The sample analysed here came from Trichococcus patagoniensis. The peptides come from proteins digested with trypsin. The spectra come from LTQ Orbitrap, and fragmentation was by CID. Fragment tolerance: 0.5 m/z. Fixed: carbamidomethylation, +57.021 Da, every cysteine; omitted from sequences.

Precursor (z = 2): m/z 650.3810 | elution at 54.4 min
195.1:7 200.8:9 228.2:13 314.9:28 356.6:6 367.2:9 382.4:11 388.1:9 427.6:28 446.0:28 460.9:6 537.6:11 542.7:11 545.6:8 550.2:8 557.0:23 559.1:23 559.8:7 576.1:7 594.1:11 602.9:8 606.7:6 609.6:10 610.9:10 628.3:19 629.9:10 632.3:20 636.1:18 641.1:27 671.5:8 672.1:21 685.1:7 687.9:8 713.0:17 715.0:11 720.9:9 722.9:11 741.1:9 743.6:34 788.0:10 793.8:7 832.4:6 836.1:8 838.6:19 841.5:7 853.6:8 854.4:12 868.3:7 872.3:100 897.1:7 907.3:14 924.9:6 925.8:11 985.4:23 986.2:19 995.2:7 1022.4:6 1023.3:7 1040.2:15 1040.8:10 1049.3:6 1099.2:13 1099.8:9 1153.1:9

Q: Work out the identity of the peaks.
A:
y8: 872.3
y7: 743.6
b3: 314.9
y4: 446.0
parent-H2O++: 641.1
b5: 557.0
y5: 559.1
y9: 985.4
y6: 672.1
b6: 628.3
b10: 1040.2
b9-H2O: 907.3
y10: 1099.2
b8: 854.4
b7: 741.1
b2: 200.8
b8-H2O: 836.1
y10++: 550.2
b10-NH3: 1023.3
b10-H2O: 1022.4
y11++: 606.7

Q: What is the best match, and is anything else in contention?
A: SLNIEAIIADIK
Conf.: secure, 99%

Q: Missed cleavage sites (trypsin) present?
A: No missed sites.